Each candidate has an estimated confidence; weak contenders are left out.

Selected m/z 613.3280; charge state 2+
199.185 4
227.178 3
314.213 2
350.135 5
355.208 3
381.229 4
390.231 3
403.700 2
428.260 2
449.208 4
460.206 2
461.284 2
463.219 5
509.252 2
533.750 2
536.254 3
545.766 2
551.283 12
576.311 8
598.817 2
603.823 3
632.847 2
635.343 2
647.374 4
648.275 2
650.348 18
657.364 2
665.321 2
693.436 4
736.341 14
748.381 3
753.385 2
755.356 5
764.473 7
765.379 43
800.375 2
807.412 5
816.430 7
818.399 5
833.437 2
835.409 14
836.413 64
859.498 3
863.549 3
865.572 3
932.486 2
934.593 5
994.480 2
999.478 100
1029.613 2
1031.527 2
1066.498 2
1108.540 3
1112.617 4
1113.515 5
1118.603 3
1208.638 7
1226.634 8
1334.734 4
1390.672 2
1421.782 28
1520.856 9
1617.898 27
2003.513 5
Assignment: LLYADVSTSTR, secure, 99%
Precursor mass error: +5.2 ppm | Explained intensity: 54% | Bonds covered: 5 of 10 | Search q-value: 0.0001 | Stretches of unproven order: S7-R11
Annotated peaks: 199.19 is a2; 227.18 is b2; 350.14 is int YAD; 390.23 is b3; 449.21 is int YADV; 461.28 is b4; 463.22 is int LYAD; 551.28 is y5; 576.31 is b5; 650.35 is y6; 657.36 is b6-H2O; 765.38 is y7; 818.40 is y8-H2O; 836.41 is y8; 932.49 is b9-H2O; 999.48 is y9

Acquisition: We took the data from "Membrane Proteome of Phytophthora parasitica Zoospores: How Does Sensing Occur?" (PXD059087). Source species: Phytophthora nicotianae. Sample conditions: material: zoospore flagella membrane fraction; time: zoospore stage; medium: V8 liquid medium, then 2% water agar for 7 days, zoospores released in water; extract: membrane-enriched (Mem-PER), SDS-PAGE gel band in-gel tryptic digest. Cleavage enzyme: trypsin. Instrument for these spectra: timsTOF Pro.